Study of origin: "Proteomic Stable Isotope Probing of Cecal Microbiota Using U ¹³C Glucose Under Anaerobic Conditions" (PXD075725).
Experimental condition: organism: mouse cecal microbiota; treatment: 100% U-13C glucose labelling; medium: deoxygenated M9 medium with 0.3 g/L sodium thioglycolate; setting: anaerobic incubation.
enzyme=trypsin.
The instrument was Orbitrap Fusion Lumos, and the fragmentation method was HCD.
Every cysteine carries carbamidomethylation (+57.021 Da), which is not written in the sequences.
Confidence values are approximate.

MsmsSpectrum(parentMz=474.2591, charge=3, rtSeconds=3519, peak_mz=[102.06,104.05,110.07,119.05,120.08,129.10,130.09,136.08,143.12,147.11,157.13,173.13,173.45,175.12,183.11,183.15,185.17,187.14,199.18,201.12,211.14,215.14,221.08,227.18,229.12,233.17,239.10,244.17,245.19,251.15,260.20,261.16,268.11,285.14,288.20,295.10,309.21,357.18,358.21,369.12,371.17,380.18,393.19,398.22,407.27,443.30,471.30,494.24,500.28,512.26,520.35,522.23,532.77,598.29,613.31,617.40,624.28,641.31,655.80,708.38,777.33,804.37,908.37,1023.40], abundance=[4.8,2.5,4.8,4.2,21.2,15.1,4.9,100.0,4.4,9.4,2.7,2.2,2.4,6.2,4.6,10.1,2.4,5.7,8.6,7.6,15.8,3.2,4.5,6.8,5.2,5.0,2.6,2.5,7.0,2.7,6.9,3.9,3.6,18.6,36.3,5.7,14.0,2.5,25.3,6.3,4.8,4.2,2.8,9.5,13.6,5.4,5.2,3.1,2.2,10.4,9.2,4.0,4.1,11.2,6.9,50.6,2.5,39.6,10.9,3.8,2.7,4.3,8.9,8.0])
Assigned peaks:
y1 +K	147.11
y2 +I	260.20
y3 +F	407.27
y4 +L	520.35
y5 +P	617.40
y5++	309.21
b2 +FH	285.14
b3 +L	398.22
b4 +N	512.26
b5 +E	641.31
b6 +Y	804.37
y1-H2O	129.10
y1-NH3	130.09
b5-NH3	624.28
a5	613.31
int PL-CO	183.15
int PL	211.14
int LF-CO	233.17
int HL	251.15
int LF	261.16
int LNE	357.18
int PLF	358.21
int PLFI	471.30
int HLNE	494.24
imm(E)	102.06
imm(H)	110.07
imm(F)	120.08
imm(Y)	136.08
Interpretation: FHLNEYPLFIK [99%]
Modified residues: none | Intensity explained: 67% | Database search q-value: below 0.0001 | Measured neutral mass: 1419.755 Da | Residues whose order the peaks leave open: F1-H2